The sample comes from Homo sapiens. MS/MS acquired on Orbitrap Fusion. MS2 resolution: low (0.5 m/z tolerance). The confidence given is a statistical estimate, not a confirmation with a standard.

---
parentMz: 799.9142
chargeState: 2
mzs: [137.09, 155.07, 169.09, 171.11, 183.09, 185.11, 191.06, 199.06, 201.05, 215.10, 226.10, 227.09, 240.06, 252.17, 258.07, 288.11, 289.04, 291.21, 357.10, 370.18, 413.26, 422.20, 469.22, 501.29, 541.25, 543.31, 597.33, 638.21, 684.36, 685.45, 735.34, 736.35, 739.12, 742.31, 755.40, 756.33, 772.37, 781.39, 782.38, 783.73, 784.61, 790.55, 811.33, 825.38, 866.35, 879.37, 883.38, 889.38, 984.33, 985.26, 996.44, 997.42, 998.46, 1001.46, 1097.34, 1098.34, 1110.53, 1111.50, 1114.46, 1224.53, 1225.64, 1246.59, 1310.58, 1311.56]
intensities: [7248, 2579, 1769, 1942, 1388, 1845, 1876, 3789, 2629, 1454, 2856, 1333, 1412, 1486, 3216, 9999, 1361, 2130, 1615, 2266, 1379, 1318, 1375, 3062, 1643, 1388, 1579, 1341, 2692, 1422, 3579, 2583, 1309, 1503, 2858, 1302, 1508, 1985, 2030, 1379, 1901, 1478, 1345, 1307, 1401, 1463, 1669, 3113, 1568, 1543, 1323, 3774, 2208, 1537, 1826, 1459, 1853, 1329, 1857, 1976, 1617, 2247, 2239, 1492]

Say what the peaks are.
137.09 -> y1-H2O | 997.42 -> y11 | 258.07 -> b3-H2O | 755.40 -> y9 | 226.10 -> y2 | 684.36 -> y8 | 155.07 -> y1 | 370.18 -> y4 | 998.46 -> y11 isotope | 1224.53 -> y13 | 171.11 -> b2-H2O | 1110.53 -> y12 | 883.38 -> y10 | 1225.64 -> y13 isotope | 357.10 -> b4-H2O | 597.33 -> y7 | 984.33 -> b10-H2O | 685.45 -> y8 isotope | 866.35 -> y10-NH3 | 469.22 -> y5 | 1111.50 -> y12 isotope | 756.33 -> y9 isotope

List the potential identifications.
STSVNLNQASGAVGSAK[Label:13C(6)15N(2)]
Match confidence: 99%